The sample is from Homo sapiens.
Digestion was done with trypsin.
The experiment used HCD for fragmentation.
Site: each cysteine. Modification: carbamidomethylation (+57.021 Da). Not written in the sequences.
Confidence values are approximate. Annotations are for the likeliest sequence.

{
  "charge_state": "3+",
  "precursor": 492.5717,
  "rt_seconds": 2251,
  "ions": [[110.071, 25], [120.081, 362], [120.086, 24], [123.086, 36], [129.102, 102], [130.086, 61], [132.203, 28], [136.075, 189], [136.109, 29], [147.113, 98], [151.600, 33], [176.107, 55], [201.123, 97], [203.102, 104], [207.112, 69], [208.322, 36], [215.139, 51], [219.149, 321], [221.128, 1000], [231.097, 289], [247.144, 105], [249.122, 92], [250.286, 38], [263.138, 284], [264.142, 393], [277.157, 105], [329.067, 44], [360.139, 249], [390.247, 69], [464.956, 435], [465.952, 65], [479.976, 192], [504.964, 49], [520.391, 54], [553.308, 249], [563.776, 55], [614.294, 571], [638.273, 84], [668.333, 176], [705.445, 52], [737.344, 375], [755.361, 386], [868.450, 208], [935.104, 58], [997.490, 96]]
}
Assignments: [(147.113, "y1"), (390.247, "y3"), (553.308, "y4"), (277.157, "y4++"), (668.333, "y5"), (755.361, "y6"), (868.450, "y7"), (997.490, "y8"), (563.776, "y9++"), (614.294, "y10++"), (249.122, "b2"), (129.102, "y1-H2O"), (130.086, "y1-NH3"), (221.128, "a2"), (201.123, "internal IS"), (203.102, "internal TE-CO"), (231.097, "internal TE"), (360.139, "internal TEE"), (120.081, "imm F"), (136.075, "imm Y")]
Hits:
#1 TFTEEISDYSRK (prob. 99%)
Formula: C64H98N16O24 | Share of listed intensity explained: 61% | Source protein: E3 ubiquitin-protein ligase TRIM23 (TRIM23, P36406) | Protein positions: 239-250 | Precursor neutral mass: 1474.693 Da | Order not fixed by the main ion series: T1-F2, S10-R11